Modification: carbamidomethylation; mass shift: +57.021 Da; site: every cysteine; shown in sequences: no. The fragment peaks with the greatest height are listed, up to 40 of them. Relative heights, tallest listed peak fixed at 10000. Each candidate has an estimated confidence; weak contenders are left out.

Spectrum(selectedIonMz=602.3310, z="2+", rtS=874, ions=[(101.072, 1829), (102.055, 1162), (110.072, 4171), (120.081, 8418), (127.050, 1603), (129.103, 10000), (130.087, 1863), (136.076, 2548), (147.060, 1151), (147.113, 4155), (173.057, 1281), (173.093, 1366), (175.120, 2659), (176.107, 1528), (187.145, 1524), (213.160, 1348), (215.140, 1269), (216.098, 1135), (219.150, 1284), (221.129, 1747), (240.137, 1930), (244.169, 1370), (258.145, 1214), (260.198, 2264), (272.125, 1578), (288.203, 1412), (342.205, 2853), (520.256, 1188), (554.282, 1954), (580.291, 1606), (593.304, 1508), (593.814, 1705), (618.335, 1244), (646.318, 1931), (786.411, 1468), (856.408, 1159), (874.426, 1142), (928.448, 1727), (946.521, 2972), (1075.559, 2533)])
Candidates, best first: {"KENTLNMVVR": "90%"}
Modified residues: none
Elemental formula: C50H90N16O16S
Calculated mass: 1202.6441 Da
Error: +2.7 ppm
Cleavages seen: 4 of 9
Protein match: Serine protease HTRA1 (Htra1, Q9R118)
Residues: 454-463
Ions assigned:
946.521 → y8
175.120 → y1
1075.559 → y9
240.137 → b2-H2O
593.814 → precursor-NH3²⁺
618.335 → y5
258.145 → b2
102.055 → immonium E

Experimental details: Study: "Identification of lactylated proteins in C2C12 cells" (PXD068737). In terms of species, the sample is from Mus musculus. The sample: strain: C2C12; material: cells; treatment: lactate; dose: 50 mM; extract: anti-lactyl-lysine immunoprecipitation. Enzymatic digestion was performed using trypsin. Acquired on Orbitrap Exploris 480 with HCD.